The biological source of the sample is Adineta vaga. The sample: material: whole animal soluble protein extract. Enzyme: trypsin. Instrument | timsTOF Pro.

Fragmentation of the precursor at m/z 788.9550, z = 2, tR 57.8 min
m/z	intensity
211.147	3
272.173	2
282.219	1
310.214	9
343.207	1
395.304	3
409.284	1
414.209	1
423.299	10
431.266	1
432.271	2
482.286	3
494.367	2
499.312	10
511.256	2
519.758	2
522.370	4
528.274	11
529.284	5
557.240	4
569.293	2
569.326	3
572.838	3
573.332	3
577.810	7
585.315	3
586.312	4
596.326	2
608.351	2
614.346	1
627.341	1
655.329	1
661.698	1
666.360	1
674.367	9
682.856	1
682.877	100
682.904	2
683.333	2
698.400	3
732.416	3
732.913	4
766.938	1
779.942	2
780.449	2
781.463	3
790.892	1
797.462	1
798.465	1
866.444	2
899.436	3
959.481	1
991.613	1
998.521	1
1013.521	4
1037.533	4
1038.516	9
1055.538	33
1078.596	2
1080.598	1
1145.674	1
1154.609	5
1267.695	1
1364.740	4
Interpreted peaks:
272.173 → y2
499.312 → y4
614.346 → y5
1055.538 → y9
528.274 → y9^2
1154.609 → y10
577.810 → y10^2
1267.695 → y11
1364.740 → y12
682.877 → y12^2
732.416 → y13^2
310.214 → b3
423.299 → b4
522.370 → b5
1078.596 → b10
482.286 → y4-NH3
596.326 → y5-H2O
1037.533 → y9-H2O
1038.516 → y9-NH3
519.758 → y9-NH3^2
569.293 → y10-NH3^2
674.367 → y12-NH3^2
282.219 → a3
395.304 → a4
779.942 → p-H2O^2
780.449 → p-NH3^2
211.147 → internal PI
409.284 → internal VPIV
557.240 → internal PTGWD
732.913 → y13^2 M+1
Peptide call: LVPIVPTGWDARPR
Conf.: 99%
Precursor mass error: +4.4 ppm | Share of listed intensity explained: 79% | Cleavages seen: 8 of 13 | Neutral mass: 1575.895 Da